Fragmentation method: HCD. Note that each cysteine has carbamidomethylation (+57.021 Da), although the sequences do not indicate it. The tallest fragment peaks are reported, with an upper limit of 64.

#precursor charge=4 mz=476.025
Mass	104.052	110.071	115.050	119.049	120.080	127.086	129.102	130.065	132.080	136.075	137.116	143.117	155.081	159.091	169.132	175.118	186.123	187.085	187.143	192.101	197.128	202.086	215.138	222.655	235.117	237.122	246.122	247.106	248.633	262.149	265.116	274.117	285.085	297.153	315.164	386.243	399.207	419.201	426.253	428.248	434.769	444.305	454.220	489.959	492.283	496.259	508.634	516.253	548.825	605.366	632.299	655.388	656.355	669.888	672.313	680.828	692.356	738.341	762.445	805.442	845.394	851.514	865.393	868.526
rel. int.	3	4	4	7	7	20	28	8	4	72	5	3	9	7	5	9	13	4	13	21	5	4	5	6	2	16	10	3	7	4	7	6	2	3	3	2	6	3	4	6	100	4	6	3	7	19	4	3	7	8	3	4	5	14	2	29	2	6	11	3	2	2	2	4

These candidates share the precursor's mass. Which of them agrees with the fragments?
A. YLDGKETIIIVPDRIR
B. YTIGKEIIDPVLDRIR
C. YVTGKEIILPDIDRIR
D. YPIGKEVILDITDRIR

B.

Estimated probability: 99%
Interpreted peaks: Y immonium = 136.075 | internal PV-CO = 169.132 | y1 = 175.118 | internal GK = 186.123 | internal TI-CO = 187.143 | internal PV = 197.128 | internal TI = 215.138 | y3^2 = 222.655 | a2 = 237.122 | b2-H2O = 247.106 | b2 = 265.116 | internal GKE-H2O = 297.153 | internal GKE = 315.164 | y6^2 = 386.243 | y7-NH3^2 = 426.253 | internal IGKE = 428.248 | y7^2 = 434.769 | y3 = 444.305 | y8^2 = 492.283 | y13^3 = 508.634 | y9^2 = 548.825 | y10^2 = 605.366 | y5-NH3 = 655.388 | y11^2 = 669.888 | b6 = 692.356 | y13^2 = 762.445 | b7 = 805.442 | y7-NH3 = 851.514 | y7 = 868.526